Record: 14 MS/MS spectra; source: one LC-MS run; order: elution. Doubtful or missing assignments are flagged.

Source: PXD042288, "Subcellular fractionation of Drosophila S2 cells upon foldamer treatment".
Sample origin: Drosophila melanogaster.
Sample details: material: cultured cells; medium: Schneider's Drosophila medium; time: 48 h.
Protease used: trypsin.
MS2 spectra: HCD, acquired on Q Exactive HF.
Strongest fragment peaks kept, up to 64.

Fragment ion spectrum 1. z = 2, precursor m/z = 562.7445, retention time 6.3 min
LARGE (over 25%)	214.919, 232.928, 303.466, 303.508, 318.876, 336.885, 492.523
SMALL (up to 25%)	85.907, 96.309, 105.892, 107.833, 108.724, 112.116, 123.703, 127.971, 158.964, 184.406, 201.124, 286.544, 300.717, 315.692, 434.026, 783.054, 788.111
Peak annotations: no ion series assigned
Assignment: none found
Precursor neutral mass: 1123.474 Da

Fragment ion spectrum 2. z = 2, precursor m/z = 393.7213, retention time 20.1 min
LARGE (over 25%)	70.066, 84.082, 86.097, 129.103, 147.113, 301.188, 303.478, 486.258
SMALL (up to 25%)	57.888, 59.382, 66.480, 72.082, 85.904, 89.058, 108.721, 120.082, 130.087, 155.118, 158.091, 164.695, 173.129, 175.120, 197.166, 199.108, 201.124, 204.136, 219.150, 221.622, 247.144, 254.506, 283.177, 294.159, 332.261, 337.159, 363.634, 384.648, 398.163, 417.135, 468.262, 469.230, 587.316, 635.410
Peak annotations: 70.066 = imm(P) | 84.082 = imm(K-NH3) | 86.097 = imm(L/I) | 129.103 = y1-H2O | 130.087 = y1-NH3 | 147.113 = y1 | 204.136 = y2 | 283.177 = y3-H2O | 301.188 = y3 | 469.230 = b4-NH3 | 486.258 = b4
Assignment: KLEDPGK
How sure: 0.35
Lower-ranked matches: another sequence or form, 0.65
Precursor neutral mass: 785.428 Da

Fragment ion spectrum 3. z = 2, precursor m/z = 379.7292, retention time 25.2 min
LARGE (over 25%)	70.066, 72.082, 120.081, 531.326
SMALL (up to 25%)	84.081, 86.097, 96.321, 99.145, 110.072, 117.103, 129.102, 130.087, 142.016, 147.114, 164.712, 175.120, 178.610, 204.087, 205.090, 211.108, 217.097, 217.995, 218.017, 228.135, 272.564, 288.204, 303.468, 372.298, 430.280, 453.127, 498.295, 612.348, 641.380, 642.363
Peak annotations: 72.082 = imm(V) | 86.097 = imm(L/I) | 175.120 = y1 | 211.108 = b2-NH3 | 228.135 = b2 | 288.204 = y2 | 430.280 = y4 | 531.326 = y5 | 641.380 = y6-H2O | 642.363 = y6-NH3
Assignment: VQTAALR
How sure: 0.75
Lower-ranked matches: another sequence or form, 0.25
Precursor neutral mass: 757.444 Da

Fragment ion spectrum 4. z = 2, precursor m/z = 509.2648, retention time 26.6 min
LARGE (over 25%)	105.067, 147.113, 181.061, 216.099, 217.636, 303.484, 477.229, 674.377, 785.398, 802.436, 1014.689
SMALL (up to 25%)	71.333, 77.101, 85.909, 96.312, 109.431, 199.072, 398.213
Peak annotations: 147.113 = y1 | 199.072 = b2-NH3 | 216.099 = b2 | 674.377 = y6 | 785.398 = y7-NH3 | 802.436 = y7
Assignment: SQQGEELVK
How sure: 0.85
Lower-ranked matches: another sequence or form, 0.15
Calculated monoisotopic mass: 1016.5138 Da; Matched intensity: 38%; Precursor neutral mass: 1016.515 Da

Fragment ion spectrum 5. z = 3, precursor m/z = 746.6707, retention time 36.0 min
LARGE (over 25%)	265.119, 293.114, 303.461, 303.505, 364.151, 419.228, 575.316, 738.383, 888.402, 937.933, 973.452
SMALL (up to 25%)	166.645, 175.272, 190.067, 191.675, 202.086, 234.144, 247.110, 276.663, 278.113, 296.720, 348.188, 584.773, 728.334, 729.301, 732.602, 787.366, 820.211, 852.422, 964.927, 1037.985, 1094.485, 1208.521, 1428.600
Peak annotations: no ion series assigned
Assignment: unidentified
Precursor neutral mass: 2236.990 Da

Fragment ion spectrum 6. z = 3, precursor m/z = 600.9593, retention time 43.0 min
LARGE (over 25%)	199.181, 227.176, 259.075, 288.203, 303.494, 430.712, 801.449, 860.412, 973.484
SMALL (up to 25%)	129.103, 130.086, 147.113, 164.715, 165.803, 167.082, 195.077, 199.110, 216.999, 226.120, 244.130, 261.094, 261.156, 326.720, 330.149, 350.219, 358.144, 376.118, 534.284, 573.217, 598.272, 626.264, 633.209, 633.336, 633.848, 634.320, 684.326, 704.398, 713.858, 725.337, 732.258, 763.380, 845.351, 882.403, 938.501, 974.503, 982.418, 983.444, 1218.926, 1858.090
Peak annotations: 129.103 = y1-H2O | 130.086 = y1-NH3 | 147.113 = y1 | 244.130 = y2-NH3 | 259.075 = b2-NH3 | 261.156 = y2 | 350.219 = int VLH | 358.144 = b3-NH3 | 376.118 = int VC[+58.0055]D | 534.284 = y5 | 633.209 = b5-H2O | 633.336 = y12++ | 704.398 = y7 | 713.858 = y13++ | 732.258 = b6-H2O | 763.380 = y14++ | 801.449 = y8 | 845.351 = b7-H2O | 938.501 = y9 | 982.418 = b8-H2O
Assignment: QM[+15.9949]VC[+58.0055]DVLHPGLSSVNK
How sure: 0.90
Lower-ranked matches: nothing close
Species: Drosophila melanogaster; Precursor neutral mass: 1799.856 Da

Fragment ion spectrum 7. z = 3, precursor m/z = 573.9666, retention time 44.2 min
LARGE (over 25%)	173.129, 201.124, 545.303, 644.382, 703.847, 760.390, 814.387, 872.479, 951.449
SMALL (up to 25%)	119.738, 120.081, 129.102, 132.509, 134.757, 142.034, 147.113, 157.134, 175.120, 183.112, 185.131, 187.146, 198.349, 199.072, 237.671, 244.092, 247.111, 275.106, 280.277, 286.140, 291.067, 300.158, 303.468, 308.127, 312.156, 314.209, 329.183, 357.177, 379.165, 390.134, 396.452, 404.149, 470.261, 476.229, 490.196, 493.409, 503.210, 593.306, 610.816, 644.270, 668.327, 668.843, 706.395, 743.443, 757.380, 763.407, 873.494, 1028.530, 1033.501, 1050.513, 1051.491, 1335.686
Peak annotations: 129.102 = y1-H2O | 147.113 = y1 | 157.134 = int IA-CO | 173.129 = a2 | 183.112 = b2-H2O | 185.131 = int IA | 201.124 = b2 | 244.092 = int ADG | 286.140 = int DGL | 300.158 = int IAD | 308.127 = y2 | 314.209 = b3 | 357.177 = int IADG | 379.165 = y3 | 476.229 = y8++ | 490.196 = y4-NH3 | 610.816 = y11++ | 668.327 = y12++ | 703.847 = y13++ | 760.390 = y14++ | 814.387 = y7 | 951.449 = y8 | 1033.501 = y9-NH3 | 1050.513 = y9
Assignment: SLIADGLVHGIHQAC[+58.0055]K
How sure: 0.90
Lower-ranked matches: nothing close
Species: Drosophila melanogaster; Precursor neutral mass: 1718.878 Da

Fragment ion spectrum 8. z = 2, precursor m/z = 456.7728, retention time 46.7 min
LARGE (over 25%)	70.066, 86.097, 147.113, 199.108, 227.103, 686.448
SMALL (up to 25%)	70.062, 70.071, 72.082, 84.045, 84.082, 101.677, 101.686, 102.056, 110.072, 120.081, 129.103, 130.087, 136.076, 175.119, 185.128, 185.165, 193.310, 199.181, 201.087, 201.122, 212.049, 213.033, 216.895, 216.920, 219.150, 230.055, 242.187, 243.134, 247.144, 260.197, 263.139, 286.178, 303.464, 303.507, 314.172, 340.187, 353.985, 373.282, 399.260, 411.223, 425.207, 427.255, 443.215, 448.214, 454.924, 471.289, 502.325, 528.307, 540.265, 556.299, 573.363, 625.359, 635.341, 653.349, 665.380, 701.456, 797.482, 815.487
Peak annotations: 70.066 = imm(P) | 72.082 = imm(V) | 84.045 = imm(E-H2O) | 84.082 = imm(K-NH3) | 86.097 = imm(L/I) | 102.056 = imm(E) | 129.103 = y1-H2O | 130.087 = y1-NH3 | 147.113 = y1 | 242.187 = y2-H2O | 243.134 = int EI | 260.197 = y2 | 373.282 = y3 | 411.223 = b4 | 502.325 = y4 | 540.265 = b5 | 625.359 = a6 | 635.341 = b6-H2O | 653.349 = b6
Assignment: VPVDEIIK
How sure: 0.35
Lower-ranked matches: DVVEPLIK, 0.30; PVVDEIIK, 0.10; another sequence or form, 0.25
Precursor neutral mass: 911.531 Da

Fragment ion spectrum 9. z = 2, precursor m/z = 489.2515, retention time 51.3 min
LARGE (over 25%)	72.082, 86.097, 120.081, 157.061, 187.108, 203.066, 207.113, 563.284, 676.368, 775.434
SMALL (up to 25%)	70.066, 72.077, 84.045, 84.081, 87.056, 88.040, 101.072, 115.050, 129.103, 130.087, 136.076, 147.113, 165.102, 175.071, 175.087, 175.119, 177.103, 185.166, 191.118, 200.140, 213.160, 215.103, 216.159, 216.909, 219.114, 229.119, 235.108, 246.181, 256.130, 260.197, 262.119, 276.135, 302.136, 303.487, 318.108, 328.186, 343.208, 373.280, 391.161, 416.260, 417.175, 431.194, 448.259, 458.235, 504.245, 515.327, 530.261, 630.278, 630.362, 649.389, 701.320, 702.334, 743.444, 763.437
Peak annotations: no ion series assigned
Assignment: none found
Precursor neutral mass: 976.488 Da

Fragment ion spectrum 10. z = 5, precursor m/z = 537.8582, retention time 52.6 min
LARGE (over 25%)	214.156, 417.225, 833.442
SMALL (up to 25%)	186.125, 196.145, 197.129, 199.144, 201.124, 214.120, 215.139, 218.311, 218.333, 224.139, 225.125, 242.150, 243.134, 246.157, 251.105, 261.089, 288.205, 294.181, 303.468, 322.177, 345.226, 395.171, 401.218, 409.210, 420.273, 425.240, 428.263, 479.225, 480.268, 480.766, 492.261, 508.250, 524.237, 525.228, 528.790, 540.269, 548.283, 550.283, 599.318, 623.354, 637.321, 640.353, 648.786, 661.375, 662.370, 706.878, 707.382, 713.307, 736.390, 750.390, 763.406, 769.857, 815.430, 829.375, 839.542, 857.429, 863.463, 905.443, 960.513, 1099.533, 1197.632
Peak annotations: 215.139 = a2 | 225.125 = b2-H2O | 243.134 = b2 | 246.157 = y2 | 345.226 = y3 | 428.263 = y4-CH4SO | 492.261 = y4 | 648.786 = b11++ | 662.370 = y6 | 713.307 = b12++ | 769.857 = b13++ | 857.429 = y16-H2O++ | 905.443 = y9
Assignment: IENQQGM[Oxidation]HNLDEIIEAGDGIM[Oxidation]VAR
How sure: 0.90
Lower-ranked matches: nothing close
Calculated monoisotopic mass: 2684.2534 Da; Matched intensity: 15%; Species: Drosophila melanogaster; Precursor neutral mass: 2684.255 Da

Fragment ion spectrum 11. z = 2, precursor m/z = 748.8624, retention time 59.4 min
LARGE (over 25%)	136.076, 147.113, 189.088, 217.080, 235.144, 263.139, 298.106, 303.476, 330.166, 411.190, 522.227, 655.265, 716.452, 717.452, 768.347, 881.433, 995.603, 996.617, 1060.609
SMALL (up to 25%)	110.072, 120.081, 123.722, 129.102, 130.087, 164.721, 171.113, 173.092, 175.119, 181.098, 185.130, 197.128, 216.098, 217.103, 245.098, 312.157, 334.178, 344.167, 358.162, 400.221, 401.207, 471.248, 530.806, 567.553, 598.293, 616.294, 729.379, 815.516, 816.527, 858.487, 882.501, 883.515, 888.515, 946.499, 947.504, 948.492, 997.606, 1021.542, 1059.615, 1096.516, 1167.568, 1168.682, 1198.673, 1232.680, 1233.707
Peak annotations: no ion series assigned
Assignment: none found
Precursor neutral mass: 1495.710 Da

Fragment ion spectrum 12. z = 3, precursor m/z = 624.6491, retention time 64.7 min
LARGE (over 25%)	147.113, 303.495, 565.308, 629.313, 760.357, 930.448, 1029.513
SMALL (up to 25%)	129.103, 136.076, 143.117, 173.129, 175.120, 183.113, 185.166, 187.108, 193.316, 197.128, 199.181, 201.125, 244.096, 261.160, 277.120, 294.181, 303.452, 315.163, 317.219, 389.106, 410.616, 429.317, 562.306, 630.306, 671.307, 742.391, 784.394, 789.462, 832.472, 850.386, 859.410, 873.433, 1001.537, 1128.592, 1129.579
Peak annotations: no ion series assigned
Assignment: no reliable match
Precursor neutral mass: 1870.925 Da

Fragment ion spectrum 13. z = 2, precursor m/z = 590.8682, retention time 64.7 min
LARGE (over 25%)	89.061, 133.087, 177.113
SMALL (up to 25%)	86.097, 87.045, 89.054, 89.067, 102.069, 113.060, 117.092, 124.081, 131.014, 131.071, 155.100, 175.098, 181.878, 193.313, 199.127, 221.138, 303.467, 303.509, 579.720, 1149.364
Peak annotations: no ion series assigned
Assignment: unidentified
Precursor neutral mass: 1179.722 Da

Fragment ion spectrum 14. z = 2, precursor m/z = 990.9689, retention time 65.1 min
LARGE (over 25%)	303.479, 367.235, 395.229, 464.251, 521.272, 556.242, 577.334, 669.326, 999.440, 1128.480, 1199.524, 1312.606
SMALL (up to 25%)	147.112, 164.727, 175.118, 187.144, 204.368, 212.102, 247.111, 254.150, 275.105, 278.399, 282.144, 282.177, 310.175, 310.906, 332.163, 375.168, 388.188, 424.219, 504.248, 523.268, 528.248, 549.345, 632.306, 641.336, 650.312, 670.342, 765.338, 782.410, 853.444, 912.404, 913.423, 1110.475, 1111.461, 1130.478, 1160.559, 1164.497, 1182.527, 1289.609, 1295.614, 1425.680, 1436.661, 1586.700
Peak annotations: 147.112 = y1 | 212.102 = int PN | 247.111 = int LC[+58.0055]-CO | 254.150 = a3 | 275.105 = int LC[+58.0055] | 282.144 = b3 | 310.175 = y2 | 367.235 = a4 | 375.168 = int PNY | 388.188 = int LC[+58.0055]I | 395.229 = b4 | 424.219 = y3 | 504.248 = y4-NH3 | 521.272 = y4 | 528.248 = a5 | 556.242 = b5 | 632.306 = y5-H2O | 650.312 = y5 | 669.326 = b6 | 765.338 = y6 | 782.410 = b7 | 853.444 = b8 | 912.404 = y7 | 999.440 = y8 | 1110.475 = y9-H2O | 1111.461 = y9-NH3 | 1128.480 = y9 | 1199.524 = y10 | 1312.606 = y11 | 1425.680 = y12 | 1586.700 = y13
Assignment: [-17.0265]-QAVLC[+58.0055]ILAESFDEPNYK
How sure: 0.90
Lower-ranked matches: nothing close
Species: Drosophila melanogaster; Precursor neutral mass: 1979.923 Da